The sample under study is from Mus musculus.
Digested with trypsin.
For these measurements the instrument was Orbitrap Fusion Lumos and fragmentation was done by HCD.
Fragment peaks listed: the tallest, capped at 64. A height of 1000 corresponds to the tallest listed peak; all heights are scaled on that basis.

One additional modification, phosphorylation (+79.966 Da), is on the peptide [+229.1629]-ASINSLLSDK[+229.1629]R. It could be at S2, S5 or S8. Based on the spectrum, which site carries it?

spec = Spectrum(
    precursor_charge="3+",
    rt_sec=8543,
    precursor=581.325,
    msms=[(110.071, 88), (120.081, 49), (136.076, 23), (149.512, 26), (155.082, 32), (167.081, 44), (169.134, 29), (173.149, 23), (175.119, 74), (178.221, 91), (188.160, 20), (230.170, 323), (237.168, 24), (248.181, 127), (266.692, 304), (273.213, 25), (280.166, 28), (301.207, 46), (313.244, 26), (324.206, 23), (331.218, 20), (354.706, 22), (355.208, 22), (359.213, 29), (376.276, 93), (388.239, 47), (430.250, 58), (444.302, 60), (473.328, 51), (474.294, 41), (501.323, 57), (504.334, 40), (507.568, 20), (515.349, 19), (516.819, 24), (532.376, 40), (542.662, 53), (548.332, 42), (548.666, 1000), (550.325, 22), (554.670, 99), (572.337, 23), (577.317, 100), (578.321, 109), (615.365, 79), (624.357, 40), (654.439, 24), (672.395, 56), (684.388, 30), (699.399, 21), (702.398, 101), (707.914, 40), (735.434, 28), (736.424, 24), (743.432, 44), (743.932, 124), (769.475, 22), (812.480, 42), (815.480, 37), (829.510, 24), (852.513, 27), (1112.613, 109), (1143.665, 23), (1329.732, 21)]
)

S8 is the modified position, so the peptide reads [+229.1629]-ASINSLLS[+79.9663]DK[+229.1629]R. A modification at S8 accounts for b5 at 702.398 and b6 at 815.480, whereas one at S5 does not. S8, not S2, is consistent with b3 at 501.323, b4 at 615.365 and b5 at 702.398.

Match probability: 0.99
Peak annotations: y1 = 175.119, y2 = 532.376, y2++ = 266.692, y3++ = 324.206, b1 = 301.207, b2 = 388.239, b3 = 501.323, b4 = 615.365, b5 = 702.398, b6 = 815.480, y2-NH3 = 515.349, y5-H3PO4 = 829.510, y8-H3PO4 = 1143.665, y8-H3PO4++ = 572.337, y10-H3PO4++ = 672.395, b5-H2O = 684.388, b9-H3PO4 = 1112.613, b10-H3PO4++ = 735.434, a1 = 273.213, a3 = 473.328, p-H3PO4+++ = 548.666, cleaved tag = 230.170